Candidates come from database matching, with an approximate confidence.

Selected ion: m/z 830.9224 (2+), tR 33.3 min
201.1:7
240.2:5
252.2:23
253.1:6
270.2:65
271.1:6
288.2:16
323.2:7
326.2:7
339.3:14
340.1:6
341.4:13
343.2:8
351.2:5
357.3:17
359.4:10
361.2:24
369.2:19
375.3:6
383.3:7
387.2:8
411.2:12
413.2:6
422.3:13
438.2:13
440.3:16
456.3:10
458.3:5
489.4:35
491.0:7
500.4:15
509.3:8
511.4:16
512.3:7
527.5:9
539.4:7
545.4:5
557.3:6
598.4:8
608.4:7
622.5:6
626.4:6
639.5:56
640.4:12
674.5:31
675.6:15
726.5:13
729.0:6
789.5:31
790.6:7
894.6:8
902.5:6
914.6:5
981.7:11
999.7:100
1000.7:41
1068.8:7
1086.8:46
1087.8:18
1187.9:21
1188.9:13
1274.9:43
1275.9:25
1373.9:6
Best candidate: VSTVSTSPIDGQKPGTS, near certain
Formula: C69H117N19O28; Monoisotopic mass: 1659.8315 Da; Precursor error: -0.8 ppm; Matched intensity: 63%; Backbone bonds with an ion: 10 of 16; Neutral mass: 1659.830 Da; Order taken from the database: V1-T3, G11-Q12, P14-S17
Annotated peaks:
270.2: b3-H2O
288.2: b3
343.2: y4-H2O
359.4: a4
361.2: y4
369.2: b4-H2O
387.2: b4
456.3: b5-H2O
489.4: y5
500.4: y10(2+)
557.3: b6-H2O
674.5: y7
675.6: y7 isotope
729.0: y15-H2O(2+)
789.5: y8
790.6: y8 isotope
902.5: y9
981.7: y10-H2O
999.7: y10
1000.7: y10 isotope
1068.8: y11-H2O
1086.8: y11
1087.8: y11 isotope
1187.9: y12
1188.9: y12 isotope
1274.9: y13
1275.9: y13 isotope
1373.9: y14

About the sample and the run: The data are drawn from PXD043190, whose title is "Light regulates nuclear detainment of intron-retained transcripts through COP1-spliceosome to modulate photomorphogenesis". The sample derives from Arabidopsis thaliana. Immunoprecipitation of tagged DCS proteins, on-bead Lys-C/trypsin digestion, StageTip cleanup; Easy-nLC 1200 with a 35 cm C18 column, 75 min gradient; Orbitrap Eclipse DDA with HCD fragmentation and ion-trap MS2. Sample details: genotype: DCS4 overexpression (Flag tag); treatment: immunoprecipitation bait DCS4 (Flag tag). The proteins underwent trypsin digestion. Fragmentation by HCD. Fragment tolerance: 0.5 m/z.